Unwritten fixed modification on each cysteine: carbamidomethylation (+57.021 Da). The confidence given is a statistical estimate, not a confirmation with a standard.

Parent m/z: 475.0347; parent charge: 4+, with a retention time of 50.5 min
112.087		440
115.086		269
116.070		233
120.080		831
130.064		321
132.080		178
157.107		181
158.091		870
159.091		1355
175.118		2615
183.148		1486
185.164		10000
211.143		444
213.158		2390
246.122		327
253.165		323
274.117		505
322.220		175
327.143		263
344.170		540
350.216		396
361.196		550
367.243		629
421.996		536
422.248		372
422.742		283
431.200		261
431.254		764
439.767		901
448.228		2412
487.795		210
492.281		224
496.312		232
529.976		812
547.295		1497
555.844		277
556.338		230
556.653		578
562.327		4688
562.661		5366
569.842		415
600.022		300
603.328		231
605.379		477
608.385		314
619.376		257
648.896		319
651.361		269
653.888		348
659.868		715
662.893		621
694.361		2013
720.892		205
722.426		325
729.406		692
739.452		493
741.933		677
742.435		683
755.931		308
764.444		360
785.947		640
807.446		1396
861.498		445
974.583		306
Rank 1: VLPLRLQNRLFVSWR
Certainty: almost certain, 99%
Modified residues: none
Mass error: -6.0 ppm
Share of listed intensity explained: 80%
Cleavages seen: 12 of 14
Protein match: Protein FAM221A (FAM221A, A4D161)
Fragment matches:
ion	m/z
a2	185.164
y13+++ isotope	562.661
y13+++	562.327
y1	175.118
y3	448.228
b2	213.158
y5	694.361
y4	547.295
internal-LP-CO	183.148
y6	807.446
Imm-W	159.091
y1-NH3	158.091
Imm-F	120.080
y12+++	529.976
y10++	659.868
y11-NH3++	729.406
y12-NH3++	785.947
internal-PLR	367.243
y2	361.196
y2-NH3	344.170
y13++++	421.996
internal-SW	274.117
internal-LP	211.143
Imm-R-NH3	112.087
y13++++ isotope	422.248
internal-SW-CO	246.122
internal-PLRLQN	722.426
internal-PLRLQ	608.385
y14+++	600.022
y10-NH3++	651.361
y3-NH3	431.200
y9++	603.328
y11+++	492.281
y1-H2O	157.107

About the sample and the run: Source organism: Homo sapiens. The peptides come from proteins digested with trypsin. Precursor fragmentation: HCD.